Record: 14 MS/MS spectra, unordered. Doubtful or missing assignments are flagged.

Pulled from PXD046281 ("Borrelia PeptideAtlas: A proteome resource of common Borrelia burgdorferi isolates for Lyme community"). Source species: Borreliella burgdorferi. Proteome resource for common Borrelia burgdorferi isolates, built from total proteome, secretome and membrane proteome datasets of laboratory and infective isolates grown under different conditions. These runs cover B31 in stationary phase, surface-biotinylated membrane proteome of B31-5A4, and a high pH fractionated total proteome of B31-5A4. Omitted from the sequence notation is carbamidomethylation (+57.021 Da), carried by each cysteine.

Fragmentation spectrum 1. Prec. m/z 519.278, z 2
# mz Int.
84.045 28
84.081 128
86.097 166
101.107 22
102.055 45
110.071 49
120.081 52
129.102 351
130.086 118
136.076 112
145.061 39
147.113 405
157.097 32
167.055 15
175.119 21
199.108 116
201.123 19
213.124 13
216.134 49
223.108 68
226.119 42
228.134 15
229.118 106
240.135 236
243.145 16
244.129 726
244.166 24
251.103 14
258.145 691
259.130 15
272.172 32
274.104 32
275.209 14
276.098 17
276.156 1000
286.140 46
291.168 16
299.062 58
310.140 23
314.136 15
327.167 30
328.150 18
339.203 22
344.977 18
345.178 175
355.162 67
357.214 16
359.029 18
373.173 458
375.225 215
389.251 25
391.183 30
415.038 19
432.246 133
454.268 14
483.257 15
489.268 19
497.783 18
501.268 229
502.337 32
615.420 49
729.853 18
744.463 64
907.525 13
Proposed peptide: no reliable match

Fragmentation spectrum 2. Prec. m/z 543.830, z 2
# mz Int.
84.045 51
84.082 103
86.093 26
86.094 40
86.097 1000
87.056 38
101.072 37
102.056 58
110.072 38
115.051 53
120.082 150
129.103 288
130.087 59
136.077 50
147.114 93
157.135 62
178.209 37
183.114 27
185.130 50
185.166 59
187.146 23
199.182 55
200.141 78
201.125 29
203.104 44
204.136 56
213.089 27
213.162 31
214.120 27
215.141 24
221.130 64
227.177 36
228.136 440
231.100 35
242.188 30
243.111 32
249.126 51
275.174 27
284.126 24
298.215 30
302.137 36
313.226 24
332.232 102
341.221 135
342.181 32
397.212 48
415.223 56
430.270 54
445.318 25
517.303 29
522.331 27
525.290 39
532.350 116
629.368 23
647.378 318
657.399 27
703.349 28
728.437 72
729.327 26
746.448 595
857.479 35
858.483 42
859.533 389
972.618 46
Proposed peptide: [Acetyl]-AIIVDSLKGK with an M+1 precursor 90%
Fragment annotation: 86.097 (immonium L/I); 746.448 (y7); 859.533 (y8); 647.378 (y6); 129.103 (y1-H2O); 532.350 (y5); 84.082 (immonium K-NH3); 332.232 (y3); 147.114 (y1); 728.437 (y7-H2O); 130.087 (y1-NH3); 185.166 (int IV-CO); 415.223 (int IVDS); 204.136 (y2); 199.182 (int II-CO); 430.270 (y8++); 972.618 (y9); 227.177 (int II); 302.137 (int VDS); 213.162 (int IV); 242.188 (int LK); 201.125 (int SL); 183.114 (int SL-H2O); 445.318 (y4); 284.126 (int VDS-H2O); 629.368 (y6-H2O)

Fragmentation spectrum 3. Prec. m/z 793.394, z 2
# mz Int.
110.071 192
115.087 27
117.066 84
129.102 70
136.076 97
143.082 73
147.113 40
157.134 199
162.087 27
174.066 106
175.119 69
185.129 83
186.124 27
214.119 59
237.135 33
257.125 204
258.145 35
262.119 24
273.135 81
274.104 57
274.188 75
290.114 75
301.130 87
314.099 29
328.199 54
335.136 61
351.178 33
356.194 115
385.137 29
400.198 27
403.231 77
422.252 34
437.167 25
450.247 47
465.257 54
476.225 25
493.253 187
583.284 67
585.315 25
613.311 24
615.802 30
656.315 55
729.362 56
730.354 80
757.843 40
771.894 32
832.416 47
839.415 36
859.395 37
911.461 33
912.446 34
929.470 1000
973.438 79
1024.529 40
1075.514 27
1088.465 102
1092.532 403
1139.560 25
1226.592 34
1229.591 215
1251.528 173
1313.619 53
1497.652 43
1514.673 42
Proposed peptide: no confident match

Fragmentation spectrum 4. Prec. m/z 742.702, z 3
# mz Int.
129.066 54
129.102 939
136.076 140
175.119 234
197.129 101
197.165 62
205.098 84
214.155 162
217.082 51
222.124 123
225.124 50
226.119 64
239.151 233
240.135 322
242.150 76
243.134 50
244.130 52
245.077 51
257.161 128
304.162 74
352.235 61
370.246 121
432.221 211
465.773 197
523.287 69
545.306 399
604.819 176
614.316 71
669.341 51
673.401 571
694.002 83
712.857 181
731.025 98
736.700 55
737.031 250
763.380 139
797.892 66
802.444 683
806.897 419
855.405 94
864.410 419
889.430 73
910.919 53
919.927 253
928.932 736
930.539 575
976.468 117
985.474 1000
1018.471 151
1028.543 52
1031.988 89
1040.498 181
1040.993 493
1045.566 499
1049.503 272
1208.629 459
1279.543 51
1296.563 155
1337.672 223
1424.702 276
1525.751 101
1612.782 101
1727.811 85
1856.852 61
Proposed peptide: no reliable match

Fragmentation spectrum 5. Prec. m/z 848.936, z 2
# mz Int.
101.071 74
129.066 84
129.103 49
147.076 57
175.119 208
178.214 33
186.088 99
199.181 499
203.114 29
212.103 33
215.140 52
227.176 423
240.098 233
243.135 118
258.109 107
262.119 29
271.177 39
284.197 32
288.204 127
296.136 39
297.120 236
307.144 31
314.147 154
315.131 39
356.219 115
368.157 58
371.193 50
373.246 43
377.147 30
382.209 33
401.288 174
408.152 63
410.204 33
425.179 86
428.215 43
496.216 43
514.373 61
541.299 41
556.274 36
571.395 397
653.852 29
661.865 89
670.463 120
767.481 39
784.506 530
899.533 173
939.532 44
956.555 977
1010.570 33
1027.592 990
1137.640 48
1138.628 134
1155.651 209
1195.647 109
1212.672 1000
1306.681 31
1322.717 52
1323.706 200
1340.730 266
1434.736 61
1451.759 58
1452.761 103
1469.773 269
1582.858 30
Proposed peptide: unassigned

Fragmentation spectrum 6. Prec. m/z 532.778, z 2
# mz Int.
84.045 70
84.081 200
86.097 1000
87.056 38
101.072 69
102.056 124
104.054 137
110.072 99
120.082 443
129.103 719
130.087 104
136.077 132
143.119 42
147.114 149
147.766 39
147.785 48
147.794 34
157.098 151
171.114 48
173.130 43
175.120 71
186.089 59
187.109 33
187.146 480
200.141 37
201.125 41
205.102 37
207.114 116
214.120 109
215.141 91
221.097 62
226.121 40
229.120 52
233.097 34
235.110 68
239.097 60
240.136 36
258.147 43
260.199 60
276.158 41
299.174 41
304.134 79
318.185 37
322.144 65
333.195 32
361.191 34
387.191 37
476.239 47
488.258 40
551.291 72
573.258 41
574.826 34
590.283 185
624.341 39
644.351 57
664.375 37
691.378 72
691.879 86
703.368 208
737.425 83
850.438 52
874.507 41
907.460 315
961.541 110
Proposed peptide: GVM[Oxidation]LAGVVTMA 99%
Fragment annotation: 86.097 (immonium L/I); 129.103 (a2); 157.098 (b2); 104.054 (immonium M); 304.134 (b3); 322.144 (y3); 221.097 (y2); 644.351 (b7); 488.258 (b5); 240.136 (b3-CH4SO)

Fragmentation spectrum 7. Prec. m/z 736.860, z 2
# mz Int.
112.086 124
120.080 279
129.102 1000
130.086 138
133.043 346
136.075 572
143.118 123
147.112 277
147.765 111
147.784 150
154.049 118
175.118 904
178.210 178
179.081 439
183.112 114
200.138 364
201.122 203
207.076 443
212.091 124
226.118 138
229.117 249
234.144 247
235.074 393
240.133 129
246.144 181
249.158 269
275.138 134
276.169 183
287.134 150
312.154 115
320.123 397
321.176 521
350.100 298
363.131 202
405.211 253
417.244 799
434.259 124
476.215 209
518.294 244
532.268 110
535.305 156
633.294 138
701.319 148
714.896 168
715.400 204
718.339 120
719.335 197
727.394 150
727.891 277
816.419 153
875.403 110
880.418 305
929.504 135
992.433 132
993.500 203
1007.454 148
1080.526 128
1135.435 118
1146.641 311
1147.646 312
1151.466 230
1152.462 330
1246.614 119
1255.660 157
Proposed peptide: no reliable match

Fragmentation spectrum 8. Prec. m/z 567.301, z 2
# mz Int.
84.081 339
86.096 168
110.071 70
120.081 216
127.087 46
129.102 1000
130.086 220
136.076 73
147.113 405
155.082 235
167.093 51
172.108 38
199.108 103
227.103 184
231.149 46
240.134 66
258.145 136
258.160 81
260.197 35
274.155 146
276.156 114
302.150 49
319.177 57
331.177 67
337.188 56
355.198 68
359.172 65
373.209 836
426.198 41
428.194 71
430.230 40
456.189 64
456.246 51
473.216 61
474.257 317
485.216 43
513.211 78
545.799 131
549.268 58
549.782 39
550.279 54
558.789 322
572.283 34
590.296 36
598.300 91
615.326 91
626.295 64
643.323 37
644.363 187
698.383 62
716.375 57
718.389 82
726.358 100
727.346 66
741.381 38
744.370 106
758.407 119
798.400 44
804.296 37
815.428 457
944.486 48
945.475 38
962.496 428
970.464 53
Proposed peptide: no confident match

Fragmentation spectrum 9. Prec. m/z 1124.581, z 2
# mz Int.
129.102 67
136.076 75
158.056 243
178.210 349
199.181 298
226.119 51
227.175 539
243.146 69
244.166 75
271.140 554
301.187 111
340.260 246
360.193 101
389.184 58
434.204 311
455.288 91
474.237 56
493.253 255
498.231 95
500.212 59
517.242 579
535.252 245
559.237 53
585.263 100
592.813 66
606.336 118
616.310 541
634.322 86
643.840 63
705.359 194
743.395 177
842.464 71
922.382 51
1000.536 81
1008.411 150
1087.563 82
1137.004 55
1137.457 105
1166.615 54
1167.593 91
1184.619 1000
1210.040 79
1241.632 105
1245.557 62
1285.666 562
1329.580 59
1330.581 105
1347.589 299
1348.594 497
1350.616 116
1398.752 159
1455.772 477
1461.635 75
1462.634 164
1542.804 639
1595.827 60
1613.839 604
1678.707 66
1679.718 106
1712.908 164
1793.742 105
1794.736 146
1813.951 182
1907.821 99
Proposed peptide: unidentified

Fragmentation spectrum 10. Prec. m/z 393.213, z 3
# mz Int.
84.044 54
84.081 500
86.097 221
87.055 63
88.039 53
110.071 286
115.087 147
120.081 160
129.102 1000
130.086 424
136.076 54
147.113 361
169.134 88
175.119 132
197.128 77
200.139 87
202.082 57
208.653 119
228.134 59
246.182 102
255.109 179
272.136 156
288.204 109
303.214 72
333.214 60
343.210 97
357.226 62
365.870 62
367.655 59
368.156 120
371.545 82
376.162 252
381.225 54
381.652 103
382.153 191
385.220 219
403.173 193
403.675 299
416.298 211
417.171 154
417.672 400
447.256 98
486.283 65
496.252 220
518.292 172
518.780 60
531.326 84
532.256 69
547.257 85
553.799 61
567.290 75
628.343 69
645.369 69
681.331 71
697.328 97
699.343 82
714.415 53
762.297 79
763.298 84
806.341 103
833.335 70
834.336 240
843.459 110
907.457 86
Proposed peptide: N[Deamidated]RLM[Oxidation]NDIRK with an M+1 precursor 95%
Fragment annotation: 129.102 (y1-H2O); 84.081 (immonium K-NH3); 130.086 (y1-NH3); 147.113 (y1); 86.097 (immonium L/I); 385.220 (b3); 416.298 (y3); 255.109 (b2-NH3); 272.136 (b2); 208.653 (y3++); 697.328 (b6-CH4SO); 200.139 (y3-NH3++); 531.326 (y4); 371.545 (parent-CH4SO+++); 303.214 (y2); 645.369 (y5); 532.256 (b4); 628.343 (y5-NH3); 87.055 (immonium N); 357.226 (a3); 88.039 (a1)

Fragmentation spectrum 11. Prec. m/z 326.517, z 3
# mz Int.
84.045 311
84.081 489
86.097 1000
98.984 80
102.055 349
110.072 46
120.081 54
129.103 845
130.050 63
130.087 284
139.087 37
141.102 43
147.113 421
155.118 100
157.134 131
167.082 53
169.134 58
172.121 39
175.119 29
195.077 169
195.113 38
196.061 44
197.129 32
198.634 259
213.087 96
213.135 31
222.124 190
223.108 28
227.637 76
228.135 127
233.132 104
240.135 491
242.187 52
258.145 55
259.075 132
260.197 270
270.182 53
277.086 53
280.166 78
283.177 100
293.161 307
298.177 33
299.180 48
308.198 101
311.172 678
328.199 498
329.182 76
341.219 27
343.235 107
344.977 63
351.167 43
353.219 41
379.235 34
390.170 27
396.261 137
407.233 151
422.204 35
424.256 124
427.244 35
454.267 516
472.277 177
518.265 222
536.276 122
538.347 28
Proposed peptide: EKAIEM[Oxidation]LK 99%
Fragment annotation: 86.097 (immonium L/I); 129.103 (y1-H2O); 311.172 (b3-H2O); 240.135 (b2-H2O); 84.081 (immonium K-NH3); 147.113 (y1); 102.055 (a1); 84.045 (immonium E-H2O); 130.087 (y1-NH3); 260.197 (y2); 518.265 (y4-H2O); 472.277 (y4-CH4SO); 407.233 (y3); 259.075 (int EM[Oxidation]-H2O); 424.256 (b4-H2O); 536.276 (y4); 343.235 (y3-CH4SO); 329.182 (b3); 258.145 (b2); 277.086 (int EM[Oxidation]); 242.187 (y2-H2O); 351.167 (b6-NH3++); 390.170 (int IEM[Oxidation])

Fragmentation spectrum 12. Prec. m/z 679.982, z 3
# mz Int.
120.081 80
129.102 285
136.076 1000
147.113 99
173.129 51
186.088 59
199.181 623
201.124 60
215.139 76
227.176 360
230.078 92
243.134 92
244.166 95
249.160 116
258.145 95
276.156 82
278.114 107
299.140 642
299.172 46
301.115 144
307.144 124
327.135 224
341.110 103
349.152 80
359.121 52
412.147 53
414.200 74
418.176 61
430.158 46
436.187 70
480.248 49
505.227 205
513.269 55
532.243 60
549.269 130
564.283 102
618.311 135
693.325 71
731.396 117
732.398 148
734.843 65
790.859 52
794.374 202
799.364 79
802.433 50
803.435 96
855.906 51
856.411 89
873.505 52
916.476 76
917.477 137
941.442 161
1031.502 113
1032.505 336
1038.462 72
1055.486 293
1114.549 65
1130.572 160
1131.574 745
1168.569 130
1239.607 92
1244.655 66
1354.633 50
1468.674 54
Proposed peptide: YYIENDALNFTEKECK with an M+1 precursor 99%
Fragment annotation: 136.076 (immonium Y); 299.140 (a2); 1055.486 (y8); 129.102 (y1-H2O); 327.135 (b2); 794.374 (y6); 941.442 (y7); 301.115 (int NDA); 1168.569 (y9); 307.144 (y2); 341.110 (int END-H2O); 564.283 (y4); 147.113 (y1); 1239.607 (y10); 856.411 (y14++ 13C); 120.081 (immonium F); 799.364 (y13++); 414.200 (int NDAL); 1038.462 (y8-NH3); 693.325 (y5); 436.187 (y3); 734.843 (y12++); 418.176 (y3-H2O); 1468.674 (y12); 359.121 (int END); 855.906 (y14++); 1354.633 (y11); 430.158 (int ENDA); 299.172 (int ALN)

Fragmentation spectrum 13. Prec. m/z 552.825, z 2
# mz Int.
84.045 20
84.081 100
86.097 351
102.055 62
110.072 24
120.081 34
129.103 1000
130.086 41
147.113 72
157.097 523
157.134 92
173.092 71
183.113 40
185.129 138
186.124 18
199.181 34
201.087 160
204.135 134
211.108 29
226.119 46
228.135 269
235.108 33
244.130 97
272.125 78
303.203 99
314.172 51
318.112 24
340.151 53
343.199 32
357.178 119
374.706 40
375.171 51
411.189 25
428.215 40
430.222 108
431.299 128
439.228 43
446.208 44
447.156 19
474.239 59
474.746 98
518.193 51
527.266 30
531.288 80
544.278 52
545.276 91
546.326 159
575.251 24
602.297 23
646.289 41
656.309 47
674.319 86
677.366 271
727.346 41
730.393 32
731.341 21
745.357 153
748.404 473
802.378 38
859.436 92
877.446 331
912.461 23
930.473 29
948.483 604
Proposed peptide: no confident match

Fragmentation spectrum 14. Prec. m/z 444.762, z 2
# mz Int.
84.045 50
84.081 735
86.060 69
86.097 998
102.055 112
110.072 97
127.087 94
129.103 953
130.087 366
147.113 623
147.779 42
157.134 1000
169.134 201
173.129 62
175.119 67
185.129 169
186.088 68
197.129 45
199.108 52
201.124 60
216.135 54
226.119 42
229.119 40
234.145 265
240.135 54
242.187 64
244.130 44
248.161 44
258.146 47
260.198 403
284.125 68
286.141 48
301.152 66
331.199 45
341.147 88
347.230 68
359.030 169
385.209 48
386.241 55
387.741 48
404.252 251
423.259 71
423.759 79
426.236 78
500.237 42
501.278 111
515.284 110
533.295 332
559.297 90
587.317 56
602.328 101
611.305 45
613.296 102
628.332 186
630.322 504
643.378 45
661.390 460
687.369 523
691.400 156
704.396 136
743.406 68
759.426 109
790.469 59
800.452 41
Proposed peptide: [Acetyl]-AIKEGLSK with an M+1 precursor 90%
Fragment annotation: 86.097 (immonium L/I); 129.103 (y1-H2O); 84.081 (immonium K-NH3); 147.113 (y1); 661.390 (y6); 130.087 (y1-NH3); 533.295 (y5); 234.145 (y2); 404.252 (y4); 102.055 (immonium E); 515.284 (y5-H2O); 86.060 (a1); 347.230 (y3); 386.241 (y4-H2O); 216.135 (y2-H2O); 84.045 (immonium E-H2O); 387.741 (y7++); 258.146 (y5-H2O++); 331.199 (y6++); 643.378 (y6-H2O)